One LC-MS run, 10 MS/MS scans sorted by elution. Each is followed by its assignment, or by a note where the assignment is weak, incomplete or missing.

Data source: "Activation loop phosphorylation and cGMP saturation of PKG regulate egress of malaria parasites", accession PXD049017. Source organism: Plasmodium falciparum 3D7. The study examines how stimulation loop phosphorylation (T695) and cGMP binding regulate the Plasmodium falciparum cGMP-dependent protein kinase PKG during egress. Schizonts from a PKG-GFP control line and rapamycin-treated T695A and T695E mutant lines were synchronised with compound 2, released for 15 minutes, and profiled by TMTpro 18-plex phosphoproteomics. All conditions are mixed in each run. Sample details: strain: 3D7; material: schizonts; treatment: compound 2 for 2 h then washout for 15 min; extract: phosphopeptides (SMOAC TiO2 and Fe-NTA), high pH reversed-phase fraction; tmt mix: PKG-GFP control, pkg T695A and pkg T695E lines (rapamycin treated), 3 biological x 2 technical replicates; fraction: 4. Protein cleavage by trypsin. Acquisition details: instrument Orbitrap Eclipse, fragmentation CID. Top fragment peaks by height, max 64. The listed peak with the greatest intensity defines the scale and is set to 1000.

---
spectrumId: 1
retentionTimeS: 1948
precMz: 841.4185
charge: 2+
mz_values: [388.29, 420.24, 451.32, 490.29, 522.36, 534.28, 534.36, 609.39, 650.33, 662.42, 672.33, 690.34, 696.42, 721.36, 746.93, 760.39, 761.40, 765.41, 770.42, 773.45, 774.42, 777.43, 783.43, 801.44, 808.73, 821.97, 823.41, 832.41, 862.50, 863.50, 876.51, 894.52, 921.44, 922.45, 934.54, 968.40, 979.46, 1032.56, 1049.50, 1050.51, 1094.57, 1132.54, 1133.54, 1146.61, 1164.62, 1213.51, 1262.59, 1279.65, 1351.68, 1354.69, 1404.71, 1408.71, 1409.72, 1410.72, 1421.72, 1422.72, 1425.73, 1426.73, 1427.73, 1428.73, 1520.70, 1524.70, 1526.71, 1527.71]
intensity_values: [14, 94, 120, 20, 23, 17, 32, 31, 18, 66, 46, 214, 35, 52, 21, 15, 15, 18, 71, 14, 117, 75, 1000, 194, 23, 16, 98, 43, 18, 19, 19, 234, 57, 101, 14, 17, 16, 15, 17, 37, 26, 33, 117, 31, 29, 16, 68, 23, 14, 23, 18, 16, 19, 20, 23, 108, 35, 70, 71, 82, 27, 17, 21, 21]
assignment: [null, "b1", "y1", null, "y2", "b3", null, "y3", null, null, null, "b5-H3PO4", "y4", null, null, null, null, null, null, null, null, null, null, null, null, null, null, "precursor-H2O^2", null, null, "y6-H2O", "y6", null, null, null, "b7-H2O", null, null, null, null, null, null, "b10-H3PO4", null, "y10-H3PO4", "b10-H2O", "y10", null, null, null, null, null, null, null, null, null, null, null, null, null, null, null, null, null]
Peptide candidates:
1. (+304.21)-DGGSS(+79.97)PTSSAK(+304.21) (prob. 85%)
2. (+304.21)-DGGS(+79.97)SPTSSAK(+304.21) (prob. 15%)

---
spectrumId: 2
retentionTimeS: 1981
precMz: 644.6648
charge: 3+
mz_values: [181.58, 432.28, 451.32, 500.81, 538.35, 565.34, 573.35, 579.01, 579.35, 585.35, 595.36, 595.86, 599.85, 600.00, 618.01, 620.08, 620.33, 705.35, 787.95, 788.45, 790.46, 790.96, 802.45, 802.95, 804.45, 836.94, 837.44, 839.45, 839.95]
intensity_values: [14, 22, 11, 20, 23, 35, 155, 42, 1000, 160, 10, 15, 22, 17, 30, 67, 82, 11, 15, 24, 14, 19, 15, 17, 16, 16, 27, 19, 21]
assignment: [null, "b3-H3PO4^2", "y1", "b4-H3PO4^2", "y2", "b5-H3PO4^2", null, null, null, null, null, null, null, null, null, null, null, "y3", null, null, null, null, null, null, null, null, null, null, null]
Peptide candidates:
1. (+304.21)-K(+304.21)GS(+79.97)HES(+79.97)SK(+304.21) (prob. 85%)

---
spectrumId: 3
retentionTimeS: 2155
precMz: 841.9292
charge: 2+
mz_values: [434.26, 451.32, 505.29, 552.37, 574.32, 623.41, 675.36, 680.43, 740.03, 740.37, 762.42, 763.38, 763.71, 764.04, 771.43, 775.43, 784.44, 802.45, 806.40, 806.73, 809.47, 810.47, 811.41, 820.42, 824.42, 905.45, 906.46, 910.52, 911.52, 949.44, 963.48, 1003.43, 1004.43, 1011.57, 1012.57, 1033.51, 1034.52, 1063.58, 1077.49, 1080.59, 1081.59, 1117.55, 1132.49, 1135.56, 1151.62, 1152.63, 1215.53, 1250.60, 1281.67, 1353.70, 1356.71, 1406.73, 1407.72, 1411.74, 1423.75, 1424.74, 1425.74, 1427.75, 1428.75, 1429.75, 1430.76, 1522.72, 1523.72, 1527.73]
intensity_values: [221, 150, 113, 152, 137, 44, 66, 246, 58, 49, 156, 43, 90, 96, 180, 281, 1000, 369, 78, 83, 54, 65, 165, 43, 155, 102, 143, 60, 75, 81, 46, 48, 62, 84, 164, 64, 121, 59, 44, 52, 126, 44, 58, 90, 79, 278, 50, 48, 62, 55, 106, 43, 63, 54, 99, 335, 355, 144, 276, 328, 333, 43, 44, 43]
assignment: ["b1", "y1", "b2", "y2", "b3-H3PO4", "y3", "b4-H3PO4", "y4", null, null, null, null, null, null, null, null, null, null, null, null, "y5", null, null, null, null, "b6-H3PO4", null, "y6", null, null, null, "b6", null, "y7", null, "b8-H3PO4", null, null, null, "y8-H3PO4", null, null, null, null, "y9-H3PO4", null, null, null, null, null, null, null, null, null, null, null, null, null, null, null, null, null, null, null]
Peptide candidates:
1. (+304.21)-EAS(+79.97)TTEGATK(+304.21) (prob. 98%)

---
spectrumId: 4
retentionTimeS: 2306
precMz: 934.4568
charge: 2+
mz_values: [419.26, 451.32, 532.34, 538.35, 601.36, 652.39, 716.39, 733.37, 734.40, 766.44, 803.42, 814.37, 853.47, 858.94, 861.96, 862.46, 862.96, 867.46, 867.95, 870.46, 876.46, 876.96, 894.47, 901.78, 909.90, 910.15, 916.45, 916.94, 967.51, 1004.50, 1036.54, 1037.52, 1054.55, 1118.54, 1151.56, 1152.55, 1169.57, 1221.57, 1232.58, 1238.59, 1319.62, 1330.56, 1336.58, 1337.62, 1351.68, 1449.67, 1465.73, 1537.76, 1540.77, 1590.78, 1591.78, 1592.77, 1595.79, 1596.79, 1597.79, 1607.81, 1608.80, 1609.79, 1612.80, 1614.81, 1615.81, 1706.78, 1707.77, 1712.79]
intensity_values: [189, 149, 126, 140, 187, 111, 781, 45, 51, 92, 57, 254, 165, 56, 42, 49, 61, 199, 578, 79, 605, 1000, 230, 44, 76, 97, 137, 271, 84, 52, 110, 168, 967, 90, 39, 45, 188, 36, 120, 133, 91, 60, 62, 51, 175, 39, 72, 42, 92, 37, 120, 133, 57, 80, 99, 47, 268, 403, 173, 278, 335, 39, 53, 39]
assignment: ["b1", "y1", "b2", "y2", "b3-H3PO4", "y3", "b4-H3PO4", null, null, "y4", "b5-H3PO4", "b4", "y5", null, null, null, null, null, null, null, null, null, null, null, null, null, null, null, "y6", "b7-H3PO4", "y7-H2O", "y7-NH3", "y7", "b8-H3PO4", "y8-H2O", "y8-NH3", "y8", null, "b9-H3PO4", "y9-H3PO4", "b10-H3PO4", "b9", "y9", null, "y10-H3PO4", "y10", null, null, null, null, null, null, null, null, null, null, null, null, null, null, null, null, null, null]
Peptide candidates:
1. (+304.21)-NLS(+79.97)DSNSNNSK(+304.21) (prob. 99%)

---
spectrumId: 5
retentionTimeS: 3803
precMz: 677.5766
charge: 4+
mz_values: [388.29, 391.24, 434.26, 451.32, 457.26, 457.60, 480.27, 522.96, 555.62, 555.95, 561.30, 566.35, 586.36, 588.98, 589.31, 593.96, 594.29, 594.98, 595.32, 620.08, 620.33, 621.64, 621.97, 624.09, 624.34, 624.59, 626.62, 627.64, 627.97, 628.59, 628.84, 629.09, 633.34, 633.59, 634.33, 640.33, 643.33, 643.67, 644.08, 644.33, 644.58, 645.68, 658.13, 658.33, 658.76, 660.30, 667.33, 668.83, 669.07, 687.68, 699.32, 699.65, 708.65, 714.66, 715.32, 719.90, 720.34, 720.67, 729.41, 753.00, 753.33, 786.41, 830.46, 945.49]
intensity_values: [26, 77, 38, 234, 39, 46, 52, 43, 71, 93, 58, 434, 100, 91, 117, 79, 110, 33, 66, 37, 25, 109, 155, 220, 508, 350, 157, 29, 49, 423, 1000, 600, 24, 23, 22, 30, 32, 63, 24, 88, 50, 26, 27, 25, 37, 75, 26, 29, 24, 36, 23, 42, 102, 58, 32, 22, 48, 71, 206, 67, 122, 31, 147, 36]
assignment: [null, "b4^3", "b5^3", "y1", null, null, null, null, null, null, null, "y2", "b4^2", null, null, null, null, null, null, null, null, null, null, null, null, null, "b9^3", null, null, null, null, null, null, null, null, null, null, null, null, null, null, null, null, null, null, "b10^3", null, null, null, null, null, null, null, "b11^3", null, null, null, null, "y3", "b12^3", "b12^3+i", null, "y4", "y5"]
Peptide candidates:
1. (+304.21)-RK(+304.21)YDES(+79.97)S(+79.97)QDTYDK(+304.21) (prob. 90%)

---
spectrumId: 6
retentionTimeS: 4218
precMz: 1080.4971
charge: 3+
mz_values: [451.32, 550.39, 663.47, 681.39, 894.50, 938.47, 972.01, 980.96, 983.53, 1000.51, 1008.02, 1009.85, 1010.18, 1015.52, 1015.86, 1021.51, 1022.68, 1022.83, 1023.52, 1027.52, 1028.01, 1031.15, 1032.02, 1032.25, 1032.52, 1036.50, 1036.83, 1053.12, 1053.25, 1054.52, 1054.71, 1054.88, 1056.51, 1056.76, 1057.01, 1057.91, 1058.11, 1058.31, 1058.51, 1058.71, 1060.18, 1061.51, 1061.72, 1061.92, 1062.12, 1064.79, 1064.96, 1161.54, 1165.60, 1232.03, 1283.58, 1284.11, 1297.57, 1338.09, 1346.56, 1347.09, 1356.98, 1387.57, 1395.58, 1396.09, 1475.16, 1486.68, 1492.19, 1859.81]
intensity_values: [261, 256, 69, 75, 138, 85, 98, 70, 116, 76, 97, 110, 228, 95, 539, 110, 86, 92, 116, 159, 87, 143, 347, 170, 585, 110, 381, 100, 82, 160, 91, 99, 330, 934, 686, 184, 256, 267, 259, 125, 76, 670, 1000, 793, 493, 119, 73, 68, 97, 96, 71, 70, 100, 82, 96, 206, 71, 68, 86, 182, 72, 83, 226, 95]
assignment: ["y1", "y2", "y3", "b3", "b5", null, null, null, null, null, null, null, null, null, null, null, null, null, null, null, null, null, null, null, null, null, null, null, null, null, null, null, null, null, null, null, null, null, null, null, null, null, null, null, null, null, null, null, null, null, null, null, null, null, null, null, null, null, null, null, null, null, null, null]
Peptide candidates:
1. (+304.21)-NVYNVC(+57.02)SENNMNDNNS(+79.97)GEHIVK(+304.21) (prob. 45%)
2. (+304.21)-NVYNVC(+57.02)S(+79.97)ENNMNDNNSGEHIVK(+304.21) (prob. 45%)

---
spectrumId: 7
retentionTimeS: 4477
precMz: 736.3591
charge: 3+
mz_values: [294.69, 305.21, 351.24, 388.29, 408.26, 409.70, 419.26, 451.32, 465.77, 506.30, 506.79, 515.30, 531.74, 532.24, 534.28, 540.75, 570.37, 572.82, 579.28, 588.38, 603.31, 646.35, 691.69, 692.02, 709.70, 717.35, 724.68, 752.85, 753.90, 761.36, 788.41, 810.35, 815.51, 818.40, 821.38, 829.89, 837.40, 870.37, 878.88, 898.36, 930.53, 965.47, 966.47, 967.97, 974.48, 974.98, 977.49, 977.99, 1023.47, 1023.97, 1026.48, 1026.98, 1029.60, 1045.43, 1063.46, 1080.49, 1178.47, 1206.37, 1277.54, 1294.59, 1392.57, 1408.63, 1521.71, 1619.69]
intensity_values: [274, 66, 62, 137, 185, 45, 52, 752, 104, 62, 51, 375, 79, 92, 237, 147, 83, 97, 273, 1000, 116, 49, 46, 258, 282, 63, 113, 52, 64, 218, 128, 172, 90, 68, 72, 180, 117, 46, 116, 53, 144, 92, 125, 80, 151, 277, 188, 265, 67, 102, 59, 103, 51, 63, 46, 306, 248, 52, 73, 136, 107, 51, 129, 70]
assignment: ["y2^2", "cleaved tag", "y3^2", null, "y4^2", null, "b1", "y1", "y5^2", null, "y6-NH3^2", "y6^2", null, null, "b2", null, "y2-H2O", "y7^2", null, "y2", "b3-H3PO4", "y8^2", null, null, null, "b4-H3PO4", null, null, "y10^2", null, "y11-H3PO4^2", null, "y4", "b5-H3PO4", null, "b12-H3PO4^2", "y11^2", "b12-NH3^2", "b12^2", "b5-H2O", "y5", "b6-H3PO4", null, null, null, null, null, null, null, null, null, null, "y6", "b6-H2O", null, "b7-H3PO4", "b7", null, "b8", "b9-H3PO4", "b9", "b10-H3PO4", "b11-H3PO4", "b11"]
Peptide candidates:
1. (+304.21)-NDS(+79.97)NTFDVDNLHK(+304.21) (prob. 98%)

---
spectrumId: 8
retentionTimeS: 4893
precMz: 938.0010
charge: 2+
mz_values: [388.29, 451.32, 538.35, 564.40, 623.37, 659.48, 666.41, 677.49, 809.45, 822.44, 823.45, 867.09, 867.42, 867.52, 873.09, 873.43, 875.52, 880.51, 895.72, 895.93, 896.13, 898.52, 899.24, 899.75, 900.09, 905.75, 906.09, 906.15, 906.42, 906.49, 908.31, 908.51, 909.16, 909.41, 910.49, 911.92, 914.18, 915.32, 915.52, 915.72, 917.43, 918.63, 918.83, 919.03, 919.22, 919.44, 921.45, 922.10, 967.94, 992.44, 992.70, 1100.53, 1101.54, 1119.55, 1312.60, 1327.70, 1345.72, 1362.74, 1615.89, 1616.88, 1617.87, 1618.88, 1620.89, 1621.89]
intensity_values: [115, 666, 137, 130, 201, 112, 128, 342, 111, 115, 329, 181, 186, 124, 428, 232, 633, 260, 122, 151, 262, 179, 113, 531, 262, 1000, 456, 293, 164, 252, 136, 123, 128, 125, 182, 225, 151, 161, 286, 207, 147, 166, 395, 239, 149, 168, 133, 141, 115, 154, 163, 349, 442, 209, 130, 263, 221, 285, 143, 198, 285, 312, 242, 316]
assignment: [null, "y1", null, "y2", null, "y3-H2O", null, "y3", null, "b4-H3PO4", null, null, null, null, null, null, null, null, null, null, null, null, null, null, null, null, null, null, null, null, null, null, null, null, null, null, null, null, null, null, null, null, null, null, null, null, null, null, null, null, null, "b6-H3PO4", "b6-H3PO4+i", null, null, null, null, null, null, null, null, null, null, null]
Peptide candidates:
1. (+304.21)-REYS(+79.97)YDILK(+304.21) (prob. 90%)

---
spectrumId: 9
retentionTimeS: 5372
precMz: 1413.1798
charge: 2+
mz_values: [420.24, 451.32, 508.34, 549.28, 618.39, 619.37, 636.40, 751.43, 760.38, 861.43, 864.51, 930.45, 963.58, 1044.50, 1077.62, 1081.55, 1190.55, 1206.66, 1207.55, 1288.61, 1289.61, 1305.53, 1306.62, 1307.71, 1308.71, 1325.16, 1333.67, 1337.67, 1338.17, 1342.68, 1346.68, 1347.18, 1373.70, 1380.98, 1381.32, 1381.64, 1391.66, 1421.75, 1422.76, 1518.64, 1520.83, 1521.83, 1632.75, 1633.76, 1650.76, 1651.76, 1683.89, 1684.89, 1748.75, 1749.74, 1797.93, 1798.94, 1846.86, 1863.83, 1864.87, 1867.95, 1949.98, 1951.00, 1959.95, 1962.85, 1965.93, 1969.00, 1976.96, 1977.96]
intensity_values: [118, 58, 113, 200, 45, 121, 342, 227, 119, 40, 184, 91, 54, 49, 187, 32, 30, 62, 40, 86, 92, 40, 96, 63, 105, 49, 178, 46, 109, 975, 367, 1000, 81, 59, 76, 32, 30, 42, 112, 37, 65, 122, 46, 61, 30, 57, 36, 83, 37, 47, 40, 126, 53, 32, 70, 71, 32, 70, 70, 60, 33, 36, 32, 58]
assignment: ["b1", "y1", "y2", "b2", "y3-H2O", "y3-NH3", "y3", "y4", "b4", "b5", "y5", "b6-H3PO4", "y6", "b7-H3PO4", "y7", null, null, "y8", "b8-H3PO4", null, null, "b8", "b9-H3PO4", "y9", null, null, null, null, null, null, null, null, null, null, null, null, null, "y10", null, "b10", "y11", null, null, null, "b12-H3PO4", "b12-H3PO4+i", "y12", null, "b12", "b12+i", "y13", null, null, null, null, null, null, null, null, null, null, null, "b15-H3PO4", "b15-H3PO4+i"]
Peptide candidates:
1. (+304.21)-DEPNTS(+79.97)NYVNTENVIDQGK(+304.21) (prob. 98%)

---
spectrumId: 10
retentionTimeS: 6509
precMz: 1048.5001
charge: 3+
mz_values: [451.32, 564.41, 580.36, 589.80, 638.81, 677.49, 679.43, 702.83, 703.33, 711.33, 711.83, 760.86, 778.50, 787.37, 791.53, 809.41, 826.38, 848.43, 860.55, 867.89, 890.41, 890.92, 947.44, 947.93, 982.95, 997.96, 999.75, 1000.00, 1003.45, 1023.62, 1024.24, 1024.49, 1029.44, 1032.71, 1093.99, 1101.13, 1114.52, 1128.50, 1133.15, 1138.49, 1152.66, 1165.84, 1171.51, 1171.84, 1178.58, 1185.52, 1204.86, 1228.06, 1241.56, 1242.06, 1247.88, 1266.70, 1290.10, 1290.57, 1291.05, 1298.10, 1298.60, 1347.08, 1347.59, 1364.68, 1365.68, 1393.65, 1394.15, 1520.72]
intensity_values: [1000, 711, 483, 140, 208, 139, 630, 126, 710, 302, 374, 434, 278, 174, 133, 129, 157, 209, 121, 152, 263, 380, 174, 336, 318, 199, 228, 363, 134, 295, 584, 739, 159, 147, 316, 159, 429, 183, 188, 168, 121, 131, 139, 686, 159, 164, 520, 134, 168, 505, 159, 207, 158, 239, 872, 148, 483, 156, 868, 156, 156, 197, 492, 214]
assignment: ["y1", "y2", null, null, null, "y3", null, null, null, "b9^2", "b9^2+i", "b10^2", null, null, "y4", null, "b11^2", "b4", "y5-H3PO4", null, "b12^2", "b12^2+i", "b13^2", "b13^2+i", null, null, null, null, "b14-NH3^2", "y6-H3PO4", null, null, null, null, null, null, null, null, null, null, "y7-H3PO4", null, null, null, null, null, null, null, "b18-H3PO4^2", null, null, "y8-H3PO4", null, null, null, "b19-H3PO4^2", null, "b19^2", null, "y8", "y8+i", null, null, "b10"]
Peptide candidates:
1. (+304.21)-NYEHTIDEDVMQNEYS(+79.97)NIIK(+304.21) (prob. 99%)